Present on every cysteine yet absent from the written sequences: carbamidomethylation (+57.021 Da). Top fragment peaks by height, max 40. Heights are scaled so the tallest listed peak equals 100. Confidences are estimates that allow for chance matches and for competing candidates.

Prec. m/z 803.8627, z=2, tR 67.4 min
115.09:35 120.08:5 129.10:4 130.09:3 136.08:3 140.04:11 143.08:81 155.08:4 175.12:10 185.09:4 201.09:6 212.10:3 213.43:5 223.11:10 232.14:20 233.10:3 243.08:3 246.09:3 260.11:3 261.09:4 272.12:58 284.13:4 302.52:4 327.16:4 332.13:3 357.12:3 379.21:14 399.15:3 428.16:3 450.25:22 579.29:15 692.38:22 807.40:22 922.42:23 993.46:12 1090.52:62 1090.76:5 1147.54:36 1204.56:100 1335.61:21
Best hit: AAEMGGPADDLEAFGR
Estimated confidence: 99%
Modified residues: none
Formula: C67H103N19O25S
Backbone bonds with an ion: 14 of 15
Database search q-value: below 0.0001
Neutral mass: 1605.711 Da
Order not fixed by the main ion series: none
Fragment matches: y12 (1204.56), b2 (143.08), y10 (1090.52), b3 (272.12), y11 (1147.54), a2 (115.09), y8 (922.42), y4 (450.25), y7 (807.40), y6 (692.38), y13 (1335.61), y2 (232.14), y5 (579.29), y3 (379.21), y9 (993.46), y1 (175.12), int(AE) (201.09), imm. F (120.08), int(PAD) (284.13), int(EM) (261.09), int(GP) (155.08), int(AEM) (332.13), int(PADD) (399.15), int(EM-H2O) (243.08), int(GGP) (212.10), int(EM-CO) (233.10), int(MGG) (246.09)

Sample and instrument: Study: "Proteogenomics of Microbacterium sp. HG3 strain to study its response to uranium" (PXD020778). Derived from Microbacterium sp. The sample: strain: HG3. Proteolysis: trypsin. Measurements were performed with Q Exactive HF as the instrument.